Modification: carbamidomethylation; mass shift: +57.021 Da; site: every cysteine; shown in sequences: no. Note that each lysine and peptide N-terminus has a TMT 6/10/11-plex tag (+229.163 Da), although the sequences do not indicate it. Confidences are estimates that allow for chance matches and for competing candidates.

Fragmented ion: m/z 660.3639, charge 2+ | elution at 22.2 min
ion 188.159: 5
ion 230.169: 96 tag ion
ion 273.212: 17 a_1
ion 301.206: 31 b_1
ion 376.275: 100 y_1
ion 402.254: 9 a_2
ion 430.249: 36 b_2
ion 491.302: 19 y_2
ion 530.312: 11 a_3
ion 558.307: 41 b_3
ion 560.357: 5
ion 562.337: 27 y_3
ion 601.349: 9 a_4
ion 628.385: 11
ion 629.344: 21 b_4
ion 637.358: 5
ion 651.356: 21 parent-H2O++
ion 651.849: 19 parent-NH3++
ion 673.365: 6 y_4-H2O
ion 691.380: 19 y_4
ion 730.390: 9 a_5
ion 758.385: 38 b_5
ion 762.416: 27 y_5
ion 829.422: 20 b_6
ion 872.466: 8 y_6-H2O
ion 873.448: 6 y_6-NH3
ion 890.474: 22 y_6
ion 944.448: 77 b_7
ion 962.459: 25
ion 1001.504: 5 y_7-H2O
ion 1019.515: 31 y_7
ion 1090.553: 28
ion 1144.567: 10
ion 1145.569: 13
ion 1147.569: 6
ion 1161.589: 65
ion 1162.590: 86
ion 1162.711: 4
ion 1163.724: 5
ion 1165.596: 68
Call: AEQAEADK [0.99]
PTMs: only the fixed ones | Chemical formula: C50[13C]8H96N12[15N]2O20 | Matched intensity: 68% | Bond coverage: 7 of 7 | Residues the ladder does not order: none

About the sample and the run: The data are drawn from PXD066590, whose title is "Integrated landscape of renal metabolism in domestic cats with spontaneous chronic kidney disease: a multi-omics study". Organism: Felis catus. Conditions of this sample: material: kidney cortex. Protease for the digest: trypsin. MS/MS acquired on Orbitrap Fusion Lumos.